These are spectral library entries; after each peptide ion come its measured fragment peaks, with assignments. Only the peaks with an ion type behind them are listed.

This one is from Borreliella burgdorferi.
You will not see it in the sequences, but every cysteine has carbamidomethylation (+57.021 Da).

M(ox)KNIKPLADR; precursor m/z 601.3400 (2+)
175.119 27 y1
200.140 5 internal NI-CO
212.140 20 b2-CH4SO
228.135 4 internal NI
258.127 2 b2-H2O
259.111 2 b2-NH3
273.120 2 y2-NH3
276.138 19 b2
290.147 2 y2
326.183 8 b3-CH4SO
356.230 2 internal KNI
361.183 3 y3
372.171 4 b3-H2O
373.155 2 b3-NH3
390.181 17 b3
397.209 2 internal PLAD
439.267 7 b4-CH4SO
463.776 12 y8++
474.268 3 y4
475.271 6 a4
486.240 2 b4-NH3
503.266 10 b4
527.823 8 y9++
554.295 4 y5-NH3
567.363 4 b5-CH4SO
569.342 66 parent-CH4SO++
571.321 100 y5
592.336 4 parent-H2O++
592.830 6 parent-NH3++
631.361 4 b5
681.405 2 y6-H2O
682.391 3 y6-NH3
699.416 57 y6
812.500 38 y7
909.517 15 y8-NH3
926.542 76 y8
963.563 4 b9-CH4SO
1027.561 4 b9
1054.637 6 y9
How sure: 0.99